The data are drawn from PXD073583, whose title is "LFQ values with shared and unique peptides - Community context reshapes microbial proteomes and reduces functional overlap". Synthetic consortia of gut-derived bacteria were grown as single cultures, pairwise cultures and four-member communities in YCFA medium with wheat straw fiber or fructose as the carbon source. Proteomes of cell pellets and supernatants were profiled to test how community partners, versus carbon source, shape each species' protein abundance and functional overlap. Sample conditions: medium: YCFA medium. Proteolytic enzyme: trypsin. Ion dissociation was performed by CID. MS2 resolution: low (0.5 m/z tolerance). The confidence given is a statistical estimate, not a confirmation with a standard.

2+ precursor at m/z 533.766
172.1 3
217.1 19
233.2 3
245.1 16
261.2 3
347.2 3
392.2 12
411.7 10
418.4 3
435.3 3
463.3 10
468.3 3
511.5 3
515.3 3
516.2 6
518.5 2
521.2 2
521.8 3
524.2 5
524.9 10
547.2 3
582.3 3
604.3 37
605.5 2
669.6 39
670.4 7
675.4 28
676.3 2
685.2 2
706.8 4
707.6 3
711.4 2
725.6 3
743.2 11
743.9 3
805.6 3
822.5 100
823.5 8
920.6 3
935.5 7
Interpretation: MLFAGEDGVK, 99%
Modifications: none | Calculated monoisotopic mass: 1065.5165 Da | Bond coverage: 6 of 9 | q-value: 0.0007 | From protein: ATPase components of ABC transporters with duplicated ATPase domains (SAMN02745229_00952, A0A1M5W8L7) | Observed mass: 1065.517 Da | Residues the ladder does not order: G5-E6, D7-V9
Ions assigned:
172.1 3 ?
217.1 19 a2
233.2 3 ?
245.1 16 b2
261.2 3 ?
347.2 3 ?
392.2 12 b3
411.7 10 y8²⁺
418.4 3 y4
435.3 3 a4
463.3 10 b4
468.3 3 y9²⁺
511.5 3 ?
515.3 3 ?
516.2 6 ?
518.5 2 ?
521.2 2 ?
521.8 3 ?
524.2 5 ?
524.9 10 precursor-H2O²⁺
547.2 3 ?
582.3 3 ?
604.3 37 y6
605.5 2 y6 M+1
669.6 39 ?
670.4 7 ?
675.4 28 y7
676.3 2 y7 M+1
685.2 2 ?
706.8 4 ?
707.6 3 ?
711.4 2 ?
725.6 3 ?
743.2 11 ?
743.9 3 ?
805.6 3 ?
822.5 100 y8
823.5 8 y8 M+1
920.6 3 b9
935.5 7 y9